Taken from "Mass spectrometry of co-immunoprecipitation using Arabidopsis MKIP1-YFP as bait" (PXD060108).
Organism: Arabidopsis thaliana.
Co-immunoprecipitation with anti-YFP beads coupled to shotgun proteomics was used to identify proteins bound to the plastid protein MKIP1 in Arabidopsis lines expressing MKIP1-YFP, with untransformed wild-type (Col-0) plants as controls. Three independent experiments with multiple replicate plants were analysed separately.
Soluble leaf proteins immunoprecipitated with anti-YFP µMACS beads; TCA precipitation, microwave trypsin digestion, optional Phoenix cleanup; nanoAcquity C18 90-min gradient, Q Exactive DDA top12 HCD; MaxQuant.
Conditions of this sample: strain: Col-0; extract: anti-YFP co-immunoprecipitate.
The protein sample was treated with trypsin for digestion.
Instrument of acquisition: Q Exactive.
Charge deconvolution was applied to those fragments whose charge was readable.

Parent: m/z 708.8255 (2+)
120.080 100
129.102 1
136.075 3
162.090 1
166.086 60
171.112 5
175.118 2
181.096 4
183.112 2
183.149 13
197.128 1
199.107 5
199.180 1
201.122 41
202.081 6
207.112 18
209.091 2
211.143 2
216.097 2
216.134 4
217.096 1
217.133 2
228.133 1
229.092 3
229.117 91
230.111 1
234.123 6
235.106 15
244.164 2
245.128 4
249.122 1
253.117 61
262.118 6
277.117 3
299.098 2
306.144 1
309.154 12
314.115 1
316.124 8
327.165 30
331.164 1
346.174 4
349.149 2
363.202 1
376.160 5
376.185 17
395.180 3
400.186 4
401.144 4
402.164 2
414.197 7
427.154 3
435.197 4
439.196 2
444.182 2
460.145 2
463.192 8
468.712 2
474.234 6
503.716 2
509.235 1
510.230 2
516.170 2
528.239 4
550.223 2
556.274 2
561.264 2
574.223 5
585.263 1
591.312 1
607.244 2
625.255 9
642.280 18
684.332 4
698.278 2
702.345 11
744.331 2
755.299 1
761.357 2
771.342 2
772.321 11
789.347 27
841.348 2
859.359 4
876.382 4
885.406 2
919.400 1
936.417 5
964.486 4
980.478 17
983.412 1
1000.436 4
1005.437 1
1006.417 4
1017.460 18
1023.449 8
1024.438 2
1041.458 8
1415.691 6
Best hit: VEFPTQSNNFSF
Confidence: near certain, 99%
Formula: C65H89N15O21 | Calculated mass: 1415.6357 Da | Error: +0.5 ppm | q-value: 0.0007 | Specificity: one end was not made by the enzyme | Order taken from the database: V1-E2, P4-Q6, S7-N9
Assigned peaks: 120.080 = immonium F, 166.086 = y1, 171.112 = PT-CO internal, 181.096 = PT-H2O internal, 199.107 = PT internal, 201.122 = a2, 202.081 = SN internal, 216.097 = QS internal, 217.133 = FP-CO internal, 229.092 = NN internal, 229.117 = b2, 230.111 = TQ internal, 234.123 = NF-CO internal, 235.106 = y2-H2O, 245.128 = FP internal, 249.122 = EF-CO internal, 253.117 = y2, 262.118 = NF internal, 277.117 = EF internal, 309.154 = PTQ-H2O internal, 316.124 = SNN internal, 327.165 = PTQ internal, 346.174 = FPT internal, 349.149 = NFS internal, 376.160 = NNF internal, 376.185 = b3, 400.186 = y3, 414.197 = PTQS internal, 444.182 = QSNN internal, 463.192 = SNNF internal, 474.234 = FPTQ internal, 528.239 = PTQSN internal, 556.274 = b5-H2O, 642.280 = PTQSNN internal, 684.332 = b6-H2O, 698.278 = y6-NH3, 702.345 = b6, 885.406 = b8-H2O, 1000.436 = b9-NH3, 1017.460 = b9, 1023.449 = y9-H2O, 1024.438 = y9-NH3, 1041.458 = y9